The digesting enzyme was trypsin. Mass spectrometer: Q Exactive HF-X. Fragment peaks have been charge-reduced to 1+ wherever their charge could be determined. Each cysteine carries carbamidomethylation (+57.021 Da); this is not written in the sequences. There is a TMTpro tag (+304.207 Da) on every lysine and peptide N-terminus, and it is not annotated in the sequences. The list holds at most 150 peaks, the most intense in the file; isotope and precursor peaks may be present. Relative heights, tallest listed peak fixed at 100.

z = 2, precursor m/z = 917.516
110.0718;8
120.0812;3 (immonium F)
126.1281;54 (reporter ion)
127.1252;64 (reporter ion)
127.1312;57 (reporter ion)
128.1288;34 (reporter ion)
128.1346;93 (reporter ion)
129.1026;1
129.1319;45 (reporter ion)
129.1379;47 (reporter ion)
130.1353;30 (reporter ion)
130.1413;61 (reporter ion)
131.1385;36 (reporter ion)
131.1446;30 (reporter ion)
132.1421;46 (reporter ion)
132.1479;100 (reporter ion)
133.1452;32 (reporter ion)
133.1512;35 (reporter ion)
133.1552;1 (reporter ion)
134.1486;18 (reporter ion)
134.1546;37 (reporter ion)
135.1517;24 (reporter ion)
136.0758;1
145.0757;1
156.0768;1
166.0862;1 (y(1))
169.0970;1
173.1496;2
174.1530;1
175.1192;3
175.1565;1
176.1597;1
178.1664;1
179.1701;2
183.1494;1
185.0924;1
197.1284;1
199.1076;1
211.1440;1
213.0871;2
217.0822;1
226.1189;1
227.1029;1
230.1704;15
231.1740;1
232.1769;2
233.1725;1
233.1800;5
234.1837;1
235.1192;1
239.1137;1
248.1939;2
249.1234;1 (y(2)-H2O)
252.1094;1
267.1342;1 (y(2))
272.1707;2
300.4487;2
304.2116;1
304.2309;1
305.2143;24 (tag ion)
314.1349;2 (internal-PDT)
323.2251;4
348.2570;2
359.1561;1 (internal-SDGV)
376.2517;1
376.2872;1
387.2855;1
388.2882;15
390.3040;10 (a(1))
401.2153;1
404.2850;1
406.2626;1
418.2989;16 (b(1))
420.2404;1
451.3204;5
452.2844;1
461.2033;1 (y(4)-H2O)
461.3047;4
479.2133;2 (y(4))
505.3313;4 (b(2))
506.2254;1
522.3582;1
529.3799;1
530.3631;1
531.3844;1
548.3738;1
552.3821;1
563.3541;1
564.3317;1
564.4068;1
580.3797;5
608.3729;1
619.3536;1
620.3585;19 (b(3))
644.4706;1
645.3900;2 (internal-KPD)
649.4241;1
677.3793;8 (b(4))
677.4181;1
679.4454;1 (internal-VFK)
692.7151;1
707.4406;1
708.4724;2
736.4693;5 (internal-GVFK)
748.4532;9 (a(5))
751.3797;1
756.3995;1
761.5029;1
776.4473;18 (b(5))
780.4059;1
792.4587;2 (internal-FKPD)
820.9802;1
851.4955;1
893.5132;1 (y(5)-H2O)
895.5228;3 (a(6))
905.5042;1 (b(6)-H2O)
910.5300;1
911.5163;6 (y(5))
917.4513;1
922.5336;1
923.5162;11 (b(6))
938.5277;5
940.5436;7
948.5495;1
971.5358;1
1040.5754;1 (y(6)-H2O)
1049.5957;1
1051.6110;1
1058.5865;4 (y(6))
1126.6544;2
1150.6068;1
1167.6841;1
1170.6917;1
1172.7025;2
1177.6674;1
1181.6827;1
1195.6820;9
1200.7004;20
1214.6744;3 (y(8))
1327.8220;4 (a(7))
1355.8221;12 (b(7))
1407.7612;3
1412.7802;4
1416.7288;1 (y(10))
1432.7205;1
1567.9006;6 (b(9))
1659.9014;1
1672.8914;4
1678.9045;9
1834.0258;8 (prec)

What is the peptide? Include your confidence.
LSDGVFKPDTF [confident]